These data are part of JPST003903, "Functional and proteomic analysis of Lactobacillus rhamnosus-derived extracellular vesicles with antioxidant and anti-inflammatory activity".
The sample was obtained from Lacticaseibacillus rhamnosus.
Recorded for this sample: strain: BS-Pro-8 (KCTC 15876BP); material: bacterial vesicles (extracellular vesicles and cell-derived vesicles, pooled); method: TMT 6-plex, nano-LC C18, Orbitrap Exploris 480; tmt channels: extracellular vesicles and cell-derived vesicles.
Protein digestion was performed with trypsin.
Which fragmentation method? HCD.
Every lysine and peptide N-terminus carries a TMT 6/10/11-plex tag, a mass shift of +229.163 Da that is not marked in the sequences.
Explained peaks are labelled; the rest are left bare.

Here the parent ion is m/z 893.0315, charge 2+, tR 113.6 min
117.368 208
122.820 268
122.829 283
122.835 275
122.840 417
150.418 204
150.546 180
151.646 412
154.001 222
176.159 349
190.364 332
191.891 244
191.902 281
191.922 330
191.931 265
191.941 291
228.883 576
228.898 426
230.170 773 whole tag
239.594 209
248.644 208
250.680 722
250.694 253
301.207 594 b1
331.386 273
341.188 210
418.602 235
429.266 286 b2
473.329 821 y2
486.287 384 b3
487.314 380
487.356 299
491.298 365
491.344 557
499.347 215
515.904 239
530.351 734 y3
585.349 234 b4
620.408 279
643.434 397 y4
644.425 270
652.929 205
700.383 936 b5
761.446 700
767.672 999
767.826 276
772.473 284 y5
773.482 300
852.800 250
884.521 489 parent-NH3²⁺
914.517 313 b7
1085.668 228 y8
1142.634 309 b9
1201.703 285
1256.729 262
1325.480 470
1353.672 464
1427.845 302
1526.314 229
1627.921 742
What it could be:
1. AQGVDTIVELGPK | 99%
Precursor mass error: +2.0 ppm; Intensity explained: 30%; Bonds covered: 10 of 12; Order taken from the database: T6-I7, P12-K13